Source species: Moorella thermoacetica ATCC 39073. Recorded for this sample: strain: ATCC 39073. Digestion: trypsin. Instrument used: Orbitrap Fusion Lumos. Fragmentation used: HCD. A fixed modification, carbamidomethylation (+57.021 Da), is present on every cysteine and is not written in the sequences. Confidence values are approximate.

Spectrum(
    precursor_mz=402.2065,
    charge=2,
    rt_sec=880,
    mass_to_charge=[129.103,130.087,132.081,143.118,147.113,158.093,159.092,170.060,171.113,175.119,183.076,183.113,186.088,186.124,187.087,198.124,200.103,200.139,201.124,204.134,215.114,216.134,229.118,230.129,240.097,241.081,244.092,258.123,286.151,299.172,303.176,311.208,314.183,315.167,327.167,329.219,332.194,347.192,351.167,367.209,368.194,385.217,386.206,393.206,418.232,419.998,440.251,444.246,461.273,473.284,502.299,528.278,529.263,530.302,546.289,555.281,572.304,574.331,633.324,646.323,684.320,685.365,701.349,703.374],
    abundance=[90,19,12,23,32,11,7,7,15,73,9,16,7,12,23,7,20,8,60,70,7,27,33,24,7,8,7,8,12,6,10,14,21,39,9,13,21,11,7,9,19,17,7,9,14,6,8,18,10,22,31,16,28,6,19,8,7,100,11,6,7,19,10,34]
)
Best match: AWQAAEK
Conf.: 90%
Modifications: none
Residues the ladder does not order: A1-W2, A5-E6
Marked peaks: [(129.103, "y1-H2O"), (130.087, "y1-NH3"), (147.113, "y1"), (159.092, "Imm-W"), (230.129, "a2"), (258.123, "b2"), (347.192, "y3"), (418.232, "y4"), (528.278, "y5-H2O"), (529.263, "y5-NH3"), (546.289, "y5")]